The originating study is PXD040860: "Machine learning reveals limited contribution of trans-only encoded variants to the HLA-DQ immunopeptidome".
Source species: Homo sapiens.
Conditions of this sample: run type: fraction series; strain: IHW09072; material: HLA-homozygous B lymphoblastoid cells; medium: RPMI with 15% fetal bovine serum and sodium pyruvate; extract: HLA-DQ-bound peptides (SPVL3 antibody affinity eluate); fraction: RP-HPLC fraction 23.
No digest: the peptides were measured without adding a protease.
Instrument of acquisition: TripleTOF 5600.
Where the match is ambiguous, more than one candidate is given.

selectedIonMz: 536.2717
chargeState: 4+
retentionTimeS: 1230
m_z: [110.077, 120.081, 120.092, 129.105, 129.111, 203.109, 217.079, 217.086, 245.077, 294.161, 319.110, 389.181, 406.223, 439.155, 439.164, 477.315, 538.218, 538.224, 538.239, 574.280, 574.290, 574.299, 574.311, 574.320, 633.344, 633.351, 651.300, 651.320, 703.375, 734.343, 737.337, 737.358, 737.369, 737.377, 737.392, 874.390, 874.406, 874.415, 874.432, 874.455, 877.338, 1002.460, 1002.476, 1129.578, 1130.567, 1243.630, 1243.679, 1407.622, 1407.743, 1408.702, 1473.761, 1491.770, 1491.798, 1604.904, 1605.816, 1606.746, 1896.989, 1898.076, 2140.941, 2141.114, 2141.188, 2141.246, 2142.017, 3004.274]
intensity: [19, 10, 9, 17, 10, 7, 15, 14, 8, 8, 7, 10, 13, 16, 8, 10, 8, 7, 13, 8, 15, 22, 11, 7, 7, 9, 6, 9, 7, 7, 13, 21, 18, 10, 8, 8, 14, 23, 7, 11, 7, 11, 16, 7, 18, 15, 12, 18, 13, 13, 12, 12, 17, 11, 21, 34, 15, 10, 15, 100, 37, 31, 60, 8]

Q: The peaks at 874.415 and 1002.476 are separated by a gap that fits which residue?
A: The gap amounts to 128.061; the matching residue is glutamine (Q) at residue mass 128.059.

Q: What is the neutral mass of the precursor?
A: Using (m/z − 1.00728) × 4, the mass is 2141.058 Da.

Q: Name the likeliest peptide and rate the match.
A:
* DEGHVLTFLKQHYGRDNL, 99%

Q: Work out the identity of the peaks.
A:
* 874.415 = y7
* 737.358 = y6
* 1130.567 = y9
* 1002.476 = y8
* 439.155 = b4
* 217.079 = a2
* 574.290 = y5
* 1491.770 = y12
* 1473.761 = y12-H2O
* 120.081 = imm(F)
* 737.377 = y12-H2O++
* 245.077 = b2
* 538.224 = b5
* 734.343 = b7-H2O
* 703.375 = b12++
* 633.344 = y16+++
* 651.300 = b6

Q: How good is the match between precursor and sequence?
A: The deviation from the calculated m/z of 536.2736 is -3.6 ppm.

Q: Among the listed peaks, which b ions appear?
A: b2, b4, b5, b6 and b12.

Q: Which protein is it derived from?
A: Sulfhydryl oxidase 2 (QSOX2, Q6ZRP7), residues 550 to 567.